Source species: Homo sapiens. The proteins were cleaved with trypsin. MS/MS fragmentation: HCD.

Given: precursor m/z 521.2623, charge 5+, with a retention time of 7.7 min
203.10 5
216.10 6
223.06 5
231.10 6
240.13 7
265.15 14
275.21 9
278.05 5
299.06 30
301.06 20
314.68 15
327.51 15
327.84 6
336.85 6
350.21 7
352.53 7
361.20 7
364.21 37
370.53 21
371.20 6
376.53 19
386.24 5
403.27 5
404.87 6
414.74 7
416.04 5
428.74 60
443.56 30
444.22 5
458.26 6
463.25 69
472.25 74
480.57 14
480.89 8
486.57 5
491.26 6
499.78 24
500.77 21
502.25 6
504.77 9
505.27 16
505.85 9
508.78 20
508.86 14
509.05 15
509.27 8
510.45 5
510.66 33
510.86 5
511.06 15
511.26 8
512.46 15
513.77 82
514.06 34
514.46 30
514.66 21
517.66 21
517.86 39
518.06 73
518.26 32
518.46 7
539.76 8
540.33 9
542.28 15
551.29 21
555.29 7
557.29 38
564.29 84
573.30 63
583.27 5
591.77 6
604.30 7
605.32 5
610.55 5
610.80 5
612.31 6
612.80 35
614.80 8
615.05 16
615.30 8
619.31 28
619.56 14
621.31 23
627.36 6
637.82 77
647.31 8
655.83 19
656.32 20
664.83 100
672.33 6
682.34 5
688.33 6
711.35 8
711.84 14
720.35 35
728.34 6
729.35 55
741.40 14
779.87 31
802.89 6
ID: RRSEVVESTTESQDKENSHQKK (secure)
Mods: none | Monoisotopic mass: 2601.2743 Da | Matched intensity: 65% | Cleavages seen: 16 of 21 | From protein: Telomere-associated protein RIF1 (RIF1, Q5UIP0) | Location: 1420-1441 | Stretches of unproven order: R1-E4, K15-E16
Ions assigned: 203.10 = internal TT; 216.10 = internal SQ; 231.10 = internal TE; 265.15 = b4^2+; 275.21 = y2; 314.68 = b5^2+; 364.21 = b6^2+; 371.20 = y6^2+; 386.24 = y3-NH3; 403.27 = y3; 428.74 = b7^2+; 443.56 = y11^3+; 463.25 = b8-H2O^2+; 472.25 = b8^2+; 486.57 = y12^3+; 491.26 = y8-NH3^2+; 499.78 = y8^2+; 513.77 = b9-H2O^2+; 517.66 = precursor-H2O^5+; 517.86 = precursor-NH3^5+; 518.06 = precursor-NH3^5+ isotope; 518.26 = precursor-NH3^5+ 2nd isotope; 518.46 = precursor-NH3^5+ 3rd isotope; 540.33 = y4; 557.29 = y9^2+; 564.29 = b10-H2O^2+; 573.30 = b10^2+; 612.31 = y10-H2O^2+; 612.80 = y10-NH3^2+; 621.31 = y10^2+; 627.36 = y5; 637.82 = b11^2+; 655.83 = y11-H2O^2+; 656.32 = y11-NH3^2+; 664.83 = y11^2+; 672.33 = b12-H2O^2+; 688.33 = b18^3+; 720.35 = y12-H2O^2+; 729.35 = y12^2+; 741.40 = y6; 779.87 = y13^2+; 802.89 = b14^2+